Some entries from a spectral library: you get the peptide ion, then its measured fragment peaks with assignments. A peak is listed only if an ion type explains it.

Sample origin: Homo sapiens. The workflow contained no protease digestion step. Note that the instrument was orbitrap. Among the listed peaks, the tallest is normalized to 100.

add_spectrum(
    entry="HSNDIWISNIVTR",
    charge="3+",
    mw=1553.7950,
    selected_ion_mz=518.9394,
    peaks=[
    (110.0718,33,"imm H"),
    (159.0923,100,"imm W"),
    (173.1291,10,"internal IS-CO"),
    (175.1195,17,"y1"),
    (201.1242,10,"internal IS"),
    (225.0992,11,"b2"),
    (375.2364,15,"y3"),
    (454.1699,50,"b4"),
    (501.2474,14,"internal WISN"),
    (539.2585,17,"a5"),
    (567.2545,39,"b5"),
    (602.3654,15,"y5"),
    (689.3975,77,"y6"),
    (753.3342,20,"b6"),
    (802.4815,18,"y7")
]
)
Certainty: 0.99